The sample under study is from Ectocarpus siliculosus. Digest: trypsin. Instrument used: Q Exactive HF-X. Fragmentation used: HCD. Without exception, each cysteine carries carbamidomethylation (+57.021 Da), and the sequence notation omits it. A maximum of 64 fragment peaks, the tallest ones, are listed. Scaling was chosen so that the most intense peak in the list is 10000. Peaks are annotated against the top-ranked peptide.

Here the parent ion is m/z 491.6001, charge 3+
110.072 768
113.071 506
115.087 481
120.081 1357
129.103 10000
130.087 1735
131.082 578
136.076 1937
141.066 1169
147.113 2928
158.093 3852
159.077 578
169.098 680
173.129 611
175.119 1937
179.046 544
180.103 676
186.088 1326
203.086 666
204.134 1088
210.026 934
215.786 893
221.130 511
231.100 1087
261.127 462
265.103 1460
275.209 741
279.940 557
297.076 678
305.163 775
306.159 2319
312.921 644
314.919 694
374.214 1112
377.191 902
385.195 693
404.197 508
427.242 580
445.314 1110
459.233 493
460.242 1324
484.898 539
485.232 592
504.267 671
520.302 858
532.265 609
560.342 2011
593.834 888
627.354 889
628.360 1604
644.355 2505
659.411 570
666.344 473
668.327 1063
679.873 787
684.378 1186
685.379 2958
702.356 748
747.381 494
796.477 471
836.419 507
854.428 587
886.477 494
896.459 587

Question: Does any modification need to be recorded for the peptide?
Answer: Yes, the following: deamidation on N9.

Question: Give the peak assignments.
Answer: 147.113 [y1 +K], 275.209 [y2 +K], 445.314 [y4 +GI], 560.342 [y5 +N[+0.9840]], 659.411 [y6 +V], 796.477 [y7 +H], 520.302 [y9 2+ +KD], 593.834 [y10 2+ +F], 644.355 [y11 2+ +T], 679.873 [y12 2+ +A], 186.088 [b2 +NA], 129.103 [y1-H2O], 130.087 [y1-NH3], 158.093 [a2], 110.072 [immonium H], 120.081 [immonium F]

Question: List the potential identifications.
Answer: NATFKDHVN[+0.9840]GIKK
Est. probability: 99%

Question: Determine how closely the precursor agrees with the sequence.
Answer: Theoretical m/z 491.6001; mass error +0.1 ppm.

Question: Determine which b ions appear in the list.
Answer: b2.

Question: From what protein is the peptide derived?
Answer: 60S ribosomal protein L29 (Esi_0095_0023, D8LU40), residues 11 to 23.

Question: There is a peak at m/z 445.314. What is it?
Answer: m/z 445.314 is identified as y4, representing the last 4 residues (GIKK), charge 1+.